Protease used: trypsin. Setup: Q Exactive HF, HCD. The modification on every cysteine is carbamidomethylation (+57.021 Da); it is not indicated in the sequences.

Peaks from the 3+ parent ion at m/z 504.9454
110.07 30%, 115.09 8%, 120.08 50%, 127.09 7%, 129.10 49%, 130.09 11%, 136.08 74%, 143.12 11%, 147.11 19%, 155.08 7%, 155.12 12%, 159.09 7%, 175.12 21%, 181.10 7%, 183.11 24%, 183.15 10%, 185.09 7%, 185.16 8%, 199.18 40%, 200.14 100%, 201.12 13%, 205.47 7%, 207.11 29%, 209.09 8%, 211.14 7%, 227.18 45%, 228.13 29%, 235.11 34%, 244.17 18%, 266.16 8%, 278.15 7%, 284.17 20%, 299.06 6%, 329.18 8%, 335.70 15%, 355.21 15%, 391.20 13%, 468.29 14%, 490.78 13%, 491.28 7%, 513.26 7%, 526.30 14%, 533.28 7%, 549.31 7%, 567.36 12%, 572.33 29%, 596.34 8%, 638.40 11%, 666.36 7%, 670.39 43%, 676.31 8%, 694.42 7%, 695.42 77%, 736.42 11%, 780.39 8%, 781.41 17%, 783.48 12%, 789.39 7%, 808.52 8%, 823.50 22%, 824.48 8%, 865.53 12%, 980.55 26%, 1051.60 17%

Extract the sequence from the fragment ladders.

The 3+ precursor at m/z 504.9454 corresponds to a neutral mass of 1511.814 Da.

Start at 19.018 (water plus a proton) and follow the y series from the C-terminus:
y1 147.11: +128.09 = K
y2 284.17: +137.06 = H
y3 355.21: +71.04 = A
y4 468.29: +113.08 = L/I
y5 567.36: +99.07 = V
y6 638.40: +71.04 = A
y7 695.42: +57.02 = G
y8 808.52: +113.10 = L/I
y9 865.53: +57.01 = G
y10 980.55: +115.02 = maybe D
y11 1051.60: +71.05 = A
Spacing between the final y ion and MH+: 461.22 = residues left unassigned

b series, reading in from the N-terminus, initial value a proton (1.007):
b2 228.13: +227.12 = tentatively A + R, or L/I + N, or Q + V, order unknown
b3 391.20: +163.07 = Y

From b 391.20, y 1051.60 and the neutral mass: 71.03 = A

Result: [227.12]YAA[115.02]GLGAVLAHK, incomplete where a mass is shown. Each L may be isoleucine.

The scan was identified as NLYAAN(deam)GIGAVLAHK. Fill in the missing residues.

NL weighs 227.127, for the gap of 227.12.
N(deam) weighs 115.027, for the gap of 115.02.
The peptide's calculated mass is 1511.810 Da.

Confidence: near certain
Interpreted peaks: 200.14 [a2], 695.42 [y7], 136.08 [imm Y], 129.10 [y1-H2O], 235.11 [internal YA], 110.07 [imm H], 207.11 [internal YA-CO], 228.13 [b2], 980.55 [y10], 284.17 [y2], 147.11 [y1], 1051.60 [y11], 355.21 [y3], 526.30 [y11++], 468.29 [y4], 391.20 [b3], 490.78 [y10++], 865.53 [y9], 567.36 [y5], 638.40 [y6], 130.09 [y1-NH3], 808.52 [y8], 266.16 [y2-H2O]